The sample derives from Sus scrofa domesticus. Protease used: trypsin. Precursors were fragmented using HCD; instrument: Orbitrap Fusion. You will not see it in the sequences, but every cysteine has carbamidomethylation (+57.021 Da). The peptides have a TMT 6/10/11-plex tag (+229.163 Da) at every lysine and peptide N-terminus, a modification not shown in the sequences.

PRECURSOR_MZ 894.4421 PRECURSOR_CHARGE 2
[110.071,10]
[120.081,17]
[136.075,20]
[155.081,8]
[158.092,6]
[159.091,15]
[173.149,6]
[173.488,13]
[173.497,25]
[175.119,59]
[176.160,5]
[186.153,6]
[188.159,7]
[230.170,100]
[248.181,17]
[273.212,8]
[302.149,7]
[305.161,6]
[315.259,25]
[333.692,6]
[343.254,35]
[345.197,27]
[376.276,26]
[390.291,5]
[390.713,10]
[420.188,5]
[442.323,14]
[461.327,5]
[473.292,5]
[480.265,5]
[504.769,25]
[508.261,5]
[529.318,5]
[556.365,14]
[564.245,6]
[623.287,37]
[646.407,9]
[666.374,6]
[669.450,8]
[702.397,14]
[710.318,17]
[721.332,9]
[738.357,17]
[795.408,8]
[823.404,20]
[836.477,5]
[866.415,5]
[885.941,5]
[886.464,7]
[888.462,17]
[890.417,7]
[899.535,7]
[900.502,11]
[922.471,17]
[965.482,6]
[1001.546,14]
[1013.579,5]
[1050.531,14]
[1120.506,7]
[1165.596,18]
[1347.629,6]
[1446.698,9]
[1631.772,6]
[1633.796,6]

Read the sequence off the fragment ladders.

From precursor m/z 894.4421 and charge 2+, the neutral mass comes to 1786.870 Da.

y ladder from the C-terminus, baseline water + proton = 19.018:
y1 175.119: +156.101 = R
y? 738.357: +563.238 = unidentified residues
y? 866.415: +128.058 = Q
y? 965.482: +99.067 = V
y? 1165.596: +200.114 = maybe L/I + S, or T + V; order not shown
Between the last y ion and the whole peptide (MH+): 622.28 = unidentified residues

The b series goes from the N-terminus, and its starting value is a proton (1.007):
b1 345.197: +344.190 = D with the terminal +229.16
b2 508.261: +163.064 = Y
b3 623.287: +115.026 = D
b4 710.318: +87.031 = S
b5 823.404: +113.086 = L/I
b6 922.471: +99.067 = V
b7 1050.531: +128.060 = Q

Combined: DYDSLVQ{563.238}R. These steps give only the mass of each gap. Mass does not tell L from I, so L stands for either.

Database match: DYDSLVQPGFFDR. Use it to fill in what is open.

- PGFFD: calculated 563.238, observed 563.238
Calculated mass 1786.873 Da; observed 1786.870 Da.

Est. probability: 99%
Fragment annotation: y1 +R at 175.119, y6 at 738.357, y7 +Q at 866.415, y8 +V at 965.482, y10 +SL at 1165.596, b1 +D at 345.197, b2 +Y at 508.261, b3 +D at 623.287, b4 +S at 710.318, b5 +L at 823.404, b6 +V at 922.471, b7 +Q at 1050.531, y1-NH3 at 158.092, y3-NH3 at 420.188, y6-NH3 at 721.332, a2 at 480.265, a5 at 795.408, int(PGF) at 302.149, int(PGFFD) at 564.245, immonium F at 120.081, immonium Y at 136.075, tag ion at 230.170
Further peaks fit a co-eluting peptide: IVNLTENAGYYFR, 2+, precursor 894.97. Ions: b2 at 442.323, b3 at 556.365, b4 at 669.450, y7 at 890.417, b6 at 899.535, b7 at 1013.579, y9 at 1120.506, y11 at 1347.629, y12 at 1446.698